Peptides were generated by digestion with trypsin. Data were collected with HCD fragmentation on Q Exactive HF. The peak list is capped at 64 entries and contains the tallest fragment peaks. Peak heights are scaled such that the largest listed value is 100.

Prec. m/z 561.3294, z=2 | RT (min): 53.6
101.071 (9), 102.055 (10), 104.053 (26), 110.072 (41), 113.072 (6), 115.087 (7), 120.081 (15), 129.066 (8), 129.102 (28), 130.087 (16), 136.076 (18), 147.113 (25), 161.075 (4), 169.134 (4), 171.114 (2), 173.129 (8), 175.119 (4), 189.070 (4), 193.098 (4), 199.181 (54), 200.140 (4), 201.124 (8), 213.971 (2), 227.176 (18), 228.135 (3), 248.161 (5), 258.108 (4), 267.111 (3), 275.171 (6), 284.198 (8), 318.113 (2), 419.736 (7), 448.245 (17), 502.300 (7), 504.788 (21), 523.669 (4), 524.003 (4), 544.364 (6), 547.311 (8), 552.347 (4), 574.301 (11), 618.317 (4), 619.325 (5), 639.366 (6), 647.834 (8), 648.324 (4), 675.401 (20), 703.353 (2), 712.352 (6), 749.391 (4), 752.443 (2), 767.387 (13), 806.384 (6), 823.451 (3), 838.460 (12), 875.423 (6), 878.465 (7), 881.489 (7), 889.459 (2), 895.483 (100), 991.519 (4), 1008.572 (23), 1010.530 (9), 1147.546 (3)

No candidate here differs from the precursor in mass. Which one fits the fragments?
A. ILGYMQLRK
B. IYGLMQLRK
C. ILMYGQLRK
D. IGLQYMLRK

Choose A, ILGYMQLRK. Ion types: b and y; matched: 10 for A, 5 for B, 7 for C and 7 for D.

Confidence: firm
Interpreted peaks:
| m/z | ion |
|---|---|
| 147.113 | y1 |
| 675.401 | y5 |
| 838.460 | y6 |
| 419.736 | y6(2+) |
| 895.483 | y7 |
| 448.245 | y7(2+) |
| 1008.572 | y8 |
| 504.788 | y8(2+) |
| 227.176 | b2 |
| 284.198 | b3 |
| 129.102 | y1-H2O |
| 130.087 | y1-NH3 |
| 878.465 | y7-NH3 |
| 199.181 | a2 |
| 171.114 | int(LG) |
| 101.071 | imm(Q) |
| 104.053 | imm(M) |
| 136.076 | imm(Y) |
Probable co-eluting peptide: AGMEFHEELHNLGAK (3+), giving b2 129.066, y3 275.171, y5 502.300, y7 752.443, y8 881.489, y9 1010.530